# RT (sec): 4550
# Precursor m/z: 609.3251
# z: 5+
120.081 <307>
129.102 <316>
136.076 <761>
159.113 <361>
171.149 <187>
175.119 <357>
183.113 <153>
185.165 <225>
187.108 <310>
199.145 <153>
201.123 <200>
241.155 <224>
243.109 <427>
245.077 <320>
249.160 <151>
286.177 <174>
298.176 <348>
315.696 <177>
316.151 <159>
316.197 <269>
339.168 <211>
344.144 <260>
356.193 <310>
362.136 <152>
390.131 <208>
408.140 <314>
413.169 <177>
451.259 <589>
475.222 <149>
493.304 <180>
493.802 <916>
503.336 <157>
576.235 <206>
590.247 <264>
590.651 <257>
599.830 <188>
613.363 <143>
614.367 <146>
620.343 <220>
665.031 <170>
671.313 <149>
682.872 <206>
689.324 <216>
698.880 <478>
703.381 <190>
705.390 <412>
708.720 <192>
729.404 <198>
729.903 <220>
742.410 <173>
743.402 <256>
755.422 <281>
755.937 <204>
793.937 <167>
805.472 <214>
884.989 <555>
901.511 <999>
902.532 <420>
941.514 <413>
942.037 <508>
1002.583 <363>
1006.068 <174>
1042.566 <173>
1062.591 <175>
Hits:
* EDYLSVVLNQLC[Carbamidomethyl]VLHEKTPVSDRVTK 90%
Molecular formula: C133H220N36O43S | Precursor error: +1.2 ppm | Cleavages seen: 7 of 25 | Protein: Albumin (ALB, P02768) | Location: 474-499 | Order not shown by the fragments: E1-D2, L4-Q10, L11-V13, H15-T18, P19-V20, S21-K26
Explained peaks:
  129.102 y1-H2O
  136.076 imm(Y)
  245.077 b2
  286.177 SVV internal
  298.176 TPV internal
  356.193 LNQ internal
  390.131 b3-H2O
  408.140 b3
  451.259 y8(2+)
  590.247 b5-H2O
  698.880 y12(2+)
  705.390 y6
  755.422 y13(2+)
  901.511 y8
  941.514 y16(2+)

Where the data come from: The sample is from Homo sapiens. Precursors were fragmented using HCD.